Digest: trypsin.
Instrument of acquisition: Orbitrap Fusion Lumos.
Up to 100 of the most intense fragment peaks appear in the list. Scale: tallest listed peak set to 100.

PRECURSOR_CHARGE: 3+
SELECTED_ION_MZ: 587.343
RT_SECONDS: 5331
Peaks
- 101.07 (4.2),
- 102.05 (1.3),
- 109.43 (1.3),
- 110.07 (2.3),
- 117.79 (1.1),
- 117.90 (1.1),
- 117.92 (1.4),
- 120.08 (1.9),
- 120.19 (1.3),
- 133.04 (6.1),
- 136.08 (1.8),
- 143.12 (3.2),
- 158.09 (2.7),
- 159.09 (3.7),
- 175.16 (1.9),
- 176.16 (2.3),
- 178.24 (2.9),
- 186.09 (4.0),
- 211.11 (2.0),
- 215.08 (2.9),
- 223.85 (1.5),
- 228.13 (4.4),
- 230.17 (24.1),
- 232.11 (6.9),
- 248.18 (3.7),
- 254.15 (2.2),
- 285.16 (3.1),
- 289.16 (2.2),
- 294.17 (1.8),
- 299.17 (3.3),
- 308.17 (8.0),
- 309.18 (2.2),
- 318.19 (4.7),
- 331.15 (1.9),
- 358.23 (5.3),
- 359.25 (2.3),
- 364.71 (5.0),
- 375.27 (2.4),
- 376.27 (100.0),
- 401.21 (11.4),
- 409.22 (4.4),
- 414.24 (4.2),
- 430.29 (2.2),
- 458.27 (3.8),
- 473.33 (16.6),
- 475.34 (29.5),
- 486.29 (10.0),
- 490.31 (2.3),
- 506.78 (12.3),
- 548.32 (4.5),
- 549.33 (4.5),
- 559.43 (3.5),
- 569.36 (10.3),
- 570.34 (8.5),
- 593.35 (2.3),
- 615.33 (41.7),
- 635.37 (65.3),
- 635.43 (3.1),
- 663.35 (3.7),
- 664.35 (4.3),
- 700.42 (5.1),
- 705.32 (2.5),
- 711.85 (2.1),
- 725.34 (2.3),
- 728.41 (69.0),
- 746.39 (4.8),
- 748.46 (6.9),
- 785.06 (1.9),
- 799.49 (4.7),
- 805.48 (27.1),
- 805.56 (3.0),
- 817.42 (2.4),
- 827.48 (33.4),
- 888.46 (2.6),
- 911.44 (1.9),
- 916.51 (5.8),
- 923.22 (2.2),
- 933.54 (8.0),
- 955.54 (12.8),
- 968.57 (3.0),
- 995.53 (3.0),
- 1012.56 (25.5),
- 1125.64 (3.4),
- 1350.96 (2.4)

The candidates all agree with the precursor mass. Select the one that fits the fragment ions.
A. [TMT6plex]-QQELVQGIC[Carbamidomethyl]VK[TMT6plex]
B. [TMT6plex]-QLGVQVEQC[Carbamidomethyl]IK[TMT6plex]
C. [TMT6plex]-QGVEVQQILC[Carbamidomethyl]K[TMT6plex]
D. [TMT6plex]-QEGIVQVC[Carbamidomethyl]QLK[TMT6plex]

A, peptide [TMT6plex]-QQELVQGIC[Carbamidomethyl]VK[TMT6plex]. Matching b and y ions: 15 for A, 2 for B, 2 for C and 2 for D.

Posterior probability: 99%
Peak annotations: 101.07 imm. Q; 102.05 imm. E; 133.04 imm. C(cam); 158.09 int(QG-28); 186.09 int(QG); 228.13 int(VQ); 230.17 tag ion; 285.16 int(VQG); 299.17 int(QGI); 318.19 y3^2; 358.23 b1; 359.25 y1-17; 376.27 y1; 475.34 y2; 486.29 b2; 615.33 b3; 635.37 y3; 700.42 a4; 728.41 b4; 748.46 y4; 799.49 a5; 805.48 y5; 827.48 b5; 916.51 y6-17; 933.54 y6; 955.54 b6; 995.53 b7-17; 1012.56 b7; 1125.64 b8